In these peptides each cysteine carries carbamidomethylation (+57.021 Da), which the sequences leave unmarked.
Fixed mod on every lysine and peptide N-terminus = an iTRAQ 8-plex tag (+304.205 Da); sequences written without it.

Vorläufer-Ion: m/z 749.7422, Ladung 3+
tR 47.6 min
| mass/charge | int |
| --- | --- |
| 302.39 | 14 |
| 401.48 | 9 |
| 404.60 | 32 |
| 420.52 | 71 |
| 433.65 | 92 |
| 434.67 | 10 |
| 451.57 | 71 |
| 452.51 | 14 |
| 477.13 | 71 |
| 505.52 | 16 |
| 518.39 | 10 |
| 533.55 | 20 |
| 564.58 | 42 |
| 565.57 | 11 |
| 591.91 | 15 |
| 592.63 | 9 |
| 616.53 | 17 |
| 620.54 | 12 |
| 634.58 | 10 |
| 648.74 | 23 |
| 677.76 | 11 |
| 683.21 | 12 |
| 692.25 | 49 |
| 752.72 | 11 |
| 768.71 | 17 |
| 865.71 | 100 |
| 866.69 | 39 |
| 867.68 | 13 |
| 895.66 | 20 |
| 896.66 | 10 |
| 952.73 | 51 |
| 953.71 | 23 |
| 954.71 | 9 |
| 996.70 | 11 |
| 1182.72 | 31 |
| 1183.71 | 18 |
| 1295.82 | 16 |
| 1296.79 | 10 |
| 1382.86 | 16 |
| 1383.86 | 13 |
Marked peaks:
451.57	y1 +K
564.58	y2 +I
752.72	y4 +GM
865.71	y5 +P(+15.99)
433.65	y5^2
952.73	y6 +S
477.13	y6^2
533.55	y7^2 +I
404.60	b1 +V
505.52	b2 +T
620.54	b3 +N(+0.98)
895.66	b6 +GAF
996.70	b7 +T
1182.72	b9 +GE
591.91	b9^2
1295.82	b10 +I
648.74	b10^2
1382.86	b11 +S
692.25	b11^2
683.21	b11-H2O^2
452.51	y1 isotope
565.57	y2 isotope
866.69	y5 isotope
896.66	b6 isotope
953.71	y6 isotope
1183.71	b9 isotope
1296.79	b10 isotope
1383.86	b11 isotope
Top candidate: VTN(+0.98)GAFTGEISP(+15.99)GMIK (likely, 70%); alternatively VTN(+0.98)GAFTGEISPGM(+15.99)IK (unlikely, 25%)
Measured neutral mass: 2246.205 Da

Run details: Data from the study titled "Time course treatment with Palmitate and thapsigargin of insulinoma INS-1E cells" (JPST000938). Organism of origin: Rattus rattus. Sample conditions: material: INS-1E insulinoma cells; strain: INS-1E. The proteins were cleaved with trypsin. Setup: LTQ Orbitrap Velos, CID. Fragments were measured at unit resolution, so match them within 0.5 m/z.